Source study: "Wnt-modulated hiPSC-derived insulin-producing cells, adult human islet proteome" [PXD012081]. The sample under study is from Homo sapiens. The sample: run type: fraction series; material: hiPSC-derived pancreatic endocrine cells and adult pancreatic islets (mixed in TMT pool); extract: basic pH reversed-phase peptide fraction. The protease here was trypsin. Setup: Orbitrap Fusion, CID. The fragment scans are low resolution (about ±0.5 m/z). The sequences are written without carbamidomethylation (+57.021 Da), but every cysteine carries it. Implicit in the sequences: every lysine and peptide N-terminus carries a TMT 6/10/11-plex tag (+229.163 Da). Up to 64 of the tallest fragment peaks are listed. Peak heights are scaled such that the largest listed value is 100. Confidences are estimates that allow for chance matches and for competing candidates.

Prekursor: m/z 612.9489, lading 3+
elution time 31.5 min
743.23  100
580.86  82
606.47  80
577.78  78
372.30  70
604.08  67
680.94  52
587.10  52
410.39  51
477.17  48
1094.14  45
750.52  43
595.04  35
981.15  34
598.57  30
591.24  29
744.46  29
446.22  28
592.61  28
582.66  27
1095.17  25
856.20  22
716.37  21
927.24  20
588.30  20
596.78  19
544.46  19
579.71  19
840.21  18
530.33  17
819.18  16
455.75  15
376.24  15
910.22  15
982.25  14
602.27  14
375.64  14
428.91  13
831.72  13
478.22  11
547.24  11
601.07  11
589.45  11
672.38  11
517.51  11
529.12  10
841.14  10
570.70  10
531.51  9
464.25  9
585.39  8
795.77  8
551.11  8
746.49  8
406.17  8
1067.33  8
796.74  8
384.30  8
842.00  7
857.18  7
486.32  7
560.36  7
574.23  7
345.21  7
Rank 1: DNAGYCALHEACAR
ID confidence: confident
Modifications: only the fixed ones; Theoretical neutral mass: 1835.8246 Da; Mass error: +0.2 ppm; Share of listed intensity explained: 41%; Protein match: BCL-6 corepressor (BCOR, Q6W2J9); Residues: 1494-1507; Organism: Homo sapiens; Precursor neutral mass: 1835.825 Da; Residues the ladder does not order: N2-G4, H9-E10, C12-A13
Fragment matches: b1 at 345.21 | y6^2+ at 372.30 | y3 at 406.17 | y7^2+ at 428.91 | y8^2+ at 464.25 | y4 at 477.17 | y4 13C at 478.22 | y9^2+ at 544.46 | b4 at 587.10 | b4 13C at 588.30 | b10^2+ at 680.94 | b11^2+ at 716.37 | y6 at 743.23 | y13^2+ at 746.49 | b13^2+ at 831.72 | y7 at 856.20 | y7 13C at 857.18 | b6 at 910.22 | y8 at 927.24 | b7 at 981.15 | b7 13C at 982.25 | b8 at 1094.14 | b8 13C at 1095.17